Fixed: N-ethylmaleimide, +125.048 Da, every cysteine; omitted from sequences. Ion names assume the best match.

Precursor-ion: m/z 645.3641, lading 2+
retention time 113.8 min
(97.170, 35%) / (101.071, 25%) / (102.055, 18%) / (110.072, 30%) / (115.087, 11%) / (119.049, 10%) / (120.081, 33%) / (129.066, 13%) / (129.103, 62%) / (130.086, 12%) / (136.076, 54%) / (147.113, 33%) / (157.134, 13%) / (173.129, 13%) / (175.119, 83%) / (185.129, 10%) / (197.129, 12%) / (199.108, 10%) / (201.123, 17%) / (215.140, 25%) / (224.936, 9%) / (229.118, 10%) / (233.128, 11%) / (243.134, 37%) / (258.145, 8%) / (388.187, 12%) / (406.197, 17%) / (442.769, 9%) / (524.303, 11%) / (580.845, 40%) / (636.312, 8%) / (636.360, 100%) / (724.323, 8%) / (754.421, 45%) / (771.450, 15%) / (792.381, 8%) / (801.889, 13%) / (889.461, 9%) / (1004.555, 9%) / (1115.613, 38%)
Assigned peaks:
p-H2O^2	636.360
y1	175.119
immonium Y	136.076
y6-NH3	754.421
y9^2	580.845
b9	1115.613
b2	243.134
a2	215.140
a1	102.055
b3	406.197
y6	771.450
b3-H2O	388.187
y8^2	524.303
internal-PT	199.108
y7^2	442.769
Rank 1: ELYLPTRIER (0.99)
Molecular formula: C58H96N16O17
Calculated monoisotopic mass: 1288.7139 Da
Share of listed intensity explained: 55%
Backbone bonds with an ion: 5 of 9
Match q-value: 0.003

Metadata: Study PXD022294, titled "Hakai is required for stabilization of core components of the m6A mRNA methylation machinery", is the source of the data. The biological material was derived from Drosophila melanogaster. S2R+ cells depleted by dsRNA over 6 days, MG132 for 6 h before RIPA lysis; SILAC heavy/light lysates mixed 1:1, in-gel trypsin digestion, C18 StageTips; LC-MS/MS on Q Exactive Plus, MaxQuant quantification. Recorded for this sample: strain: S2R+; material: cells; genotype: control knockdown (lacZ dsRNA). The digesting enzyme was trypsin. Peptides were fragmented with HCD and the spectra were recorded on Q Exactive Plus.